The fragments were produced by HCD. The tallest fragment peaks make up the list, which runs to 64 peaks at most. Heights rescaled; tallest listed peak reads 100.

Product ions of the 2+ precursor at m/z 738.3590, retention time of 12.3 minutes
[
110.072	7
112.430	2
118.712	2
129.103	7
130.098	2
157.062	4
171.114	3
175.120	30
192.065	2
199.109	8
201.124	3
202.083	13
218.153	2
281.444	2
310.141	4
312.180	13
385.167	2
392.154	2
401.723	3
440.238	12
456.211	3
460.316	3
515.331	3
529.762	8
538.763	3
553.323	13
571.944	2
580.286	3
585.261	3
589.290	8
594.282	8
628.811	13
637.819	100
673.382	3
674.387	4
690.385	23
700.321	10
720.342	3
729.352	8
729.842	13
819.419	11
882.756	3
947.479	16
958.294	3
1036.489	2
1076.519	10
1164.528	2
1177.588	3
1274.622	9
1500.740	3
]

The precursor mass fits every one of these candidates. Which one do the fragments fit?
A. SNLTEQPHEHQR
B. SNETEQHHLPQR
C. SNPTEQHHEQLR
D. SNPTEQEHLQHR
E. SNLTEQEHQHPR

D, i.e. SNPTEQEHLQHR. Number of matched b and y ions: 6 for A, 4 for B, 10 for C, 16 for D and 4 for E.

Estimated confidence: almost certain, 99%
Fragment annotation: {"110.072": "immonium H", "171.114": "PT-CO internal", "175.120": "y1", "199.109": "PT internal", "202.083": "b2", "312.180": "y2", "440.238": "y3", "456.211": "PTEQ internal", "529.762": "y8-H2O 2+", "538.763": "y8 2+", "553.323": "y4", "580.286": "y9-H2O 2+", "589.290": "y9 2+", "628.811": "y10-H2O 2+", "637.819": "y10 2+", "690.385": "y5", "729.352": "parent-H2O 2+", "729.842": "parent-NH3 2+", "819.419": "y6", "947.479": "y7", "1036.489": "b9", "1076.519": "y8", "1164.528": "b10", "1177.588": "y9", "1274.622": "y10"}